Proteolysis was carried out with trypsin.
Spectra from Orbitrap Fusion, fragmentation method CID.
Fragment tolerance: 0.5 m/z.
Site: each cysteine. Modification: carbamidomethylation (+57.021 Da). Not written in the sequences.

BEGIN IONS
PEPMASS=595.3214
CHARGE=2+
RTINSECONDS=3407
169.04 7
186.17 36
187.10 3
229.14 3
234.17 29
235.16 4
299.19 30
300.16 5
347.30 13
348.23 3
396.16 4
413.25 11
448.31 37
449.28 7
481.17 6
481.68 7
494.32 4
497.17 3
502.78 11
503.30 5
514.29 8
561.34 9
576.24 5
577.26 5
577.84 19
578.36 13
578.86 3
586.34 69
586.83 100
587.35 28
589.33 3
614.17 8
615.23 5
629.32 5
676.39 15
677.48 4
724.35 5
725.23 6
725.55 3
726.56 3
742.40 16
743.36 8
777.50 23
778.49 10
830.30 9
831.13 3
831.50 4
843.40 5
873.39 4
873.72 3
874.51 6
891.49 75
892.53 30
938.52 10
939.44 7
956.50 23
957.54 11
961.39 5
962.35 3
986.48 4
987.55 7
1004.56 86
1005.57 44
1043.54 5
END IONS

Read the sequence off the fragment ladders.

In neutral form, the 2+ precursor at m/z 595.3214 has a mass of 1188.628 Da.

y fragments, read from the C-terminus, starting with one water and one proton (19.018):
y2 234.17: +215.15 = a gap that fits K/Q + S, or N + T (order open)
y3 347.30: +113.13 = L/I
y4 448.31: +101.01 = T
y5 561.34: +113.03 = L/I
y6 676.39: +115.05 = D
y7 777.50: +101.11 = T
y8 891.49: +113.99 = N
y9 1004.56: +113.07 = L/I
The gap from the last y ion to the whole peptide (MH+) is 185.08, which corresponds to a gap that fits A + N, or G + K/Q (order open)

b ions in order from the N-terminus, measured from a proton (1.007):
b2 186.17: +185.16 = a gap that fits A + N, or G + K/Q (order open)
b3 299.19: +113.02 = L/I
b4 413.25: +114.06 = N
b5 514.29: +101.04 = T
b6 629.32: +115.03 = D
b7 742.40: +113.08 = L/I
b8 843.40: +101.00 = T
b9 956.50: +113.10 = L/I
b10 1043.54: +87.04 = S
Beyond the last b ion, up to the whole peptide (MH+, less water): 128.08 = K/Q

The steps fix (185.16 Da)LNTDLTLS(K/Q), where a mass stands for residues that they leave open. Mass does not tell L from I, so L stands for either.

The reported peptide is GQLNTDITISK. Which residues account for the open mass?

185.16: GQ, 185.080 by calculation
The peptide's calculated mass is 1188.635 Da.

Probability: 99%
Ions assigned:
234.17 y2
347.30 y3
448.31 y4
561.34 y5
676.39 y6
777.50 y7
891.49 y8
1004.56 y9
502.78 y9++
186.17 b2
299.19 b3
413.25 b4
514.29 b5
629.32 b6
742.40 b7
843.40 b8
956.50 b9
1043.54 b10
874.51 y8-NH3
986.48 y9-H2O
987.55 y9-NH3
169.04 b2-NH3
396.16 b4-NH3
497.17 b5-NH3
724.35 b7-H2O
938.52 b9-H2O
586.34 prec-H2O++
449.28 y4 iso1
677.48 y6 iso1
743.36 b7 iso1
778.49 y7 iso1
892.53 y8 iso1
957.54 b9 iso1
1005.57 y9 iso1